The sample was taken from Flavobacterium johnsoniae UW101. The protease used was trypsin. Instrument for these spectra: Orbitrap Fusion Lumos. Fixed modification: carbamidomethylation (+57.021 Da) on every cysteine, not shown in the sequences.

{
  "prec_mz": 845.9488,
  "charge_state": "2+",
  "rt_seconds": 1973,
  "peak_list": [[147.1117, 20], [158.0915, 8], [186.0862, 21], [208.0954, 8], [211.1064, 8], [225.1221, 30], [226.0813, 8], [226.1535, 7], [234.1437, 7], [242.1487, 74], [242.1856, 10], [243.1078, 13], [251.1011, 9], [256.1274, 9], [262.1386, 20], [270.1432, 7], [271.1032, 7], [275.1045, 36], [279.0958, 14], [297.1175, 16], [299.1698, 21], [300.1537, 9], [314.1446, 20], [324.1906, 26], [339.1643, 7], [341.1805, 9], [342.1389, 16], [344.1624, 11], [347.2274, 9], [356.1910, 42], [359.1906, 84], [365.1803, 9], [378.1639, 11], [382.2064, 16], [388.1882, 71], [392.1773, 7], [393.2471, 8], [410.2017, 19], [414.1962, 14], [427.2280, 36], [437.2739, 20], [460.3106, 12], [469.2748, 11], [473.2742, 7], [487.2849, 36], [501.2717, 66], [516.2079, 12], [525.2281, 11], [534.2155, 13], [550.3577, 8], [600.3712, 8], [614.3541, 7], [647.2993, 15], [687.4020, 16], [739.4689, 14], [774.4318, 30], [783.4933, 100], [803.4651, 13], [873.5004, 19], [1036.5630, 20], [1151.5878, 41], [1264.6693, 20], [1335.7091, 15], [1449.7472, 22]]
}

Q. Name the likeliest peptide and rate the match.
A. IQNAIDYVSSLKPDK, 99%

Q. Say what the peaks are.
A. 359.19 -> y3 | 242.15 -> b2 | 356.19 -> b3 | 1151.59 -> y10 | 427.23 -> b4 | 487.28 -> y4 | 225.12 -> b2-NH3 | 774.43 -> y7 | 1449.75 -> y13 | 299.17 -> internal NAI | 186.09 -> internal NA | 1264.67 -> y11 | 314.14 -> internal QNA | 147.11 -> y1 | 262.14 -> y2 | 1036.56 -> y9 | 873.50 -> y8 | 410.20 -> b4-NH3 | 687.40 -> y6 | 1335.71 -> y12 | 279.10 -> internal DY | 414.20 -> internal NAID | 243.11 -> internal QN | 378.16 -> internal DYV | 469.27 -> y4-H2O | 242.19 -> internal LK | 251.10 -> internal DY-CO | 300.15 -> internal AID | 341.18 -> y3-H2O | 158.09 -> internal NA-CO | 600.37 -> y5 | 392.18 -> internal IDY | 339.16 -> b3-NH3 | 226.15 -> internal KP

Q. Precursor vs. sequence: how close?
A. Expected m/z 845.9542; deviation -6.3 ppm.

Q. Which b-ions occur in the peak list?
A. b2, b3 and b4.

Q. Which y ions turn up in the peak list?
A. y1, y2, y3, y4, y5, y6, y7, y8, y9, y10, y11, y12 and y13.

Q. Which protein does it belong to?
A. DUF6298 domain-containing protein (Fjoh_4090, A5FCG5), residues 104 to 118.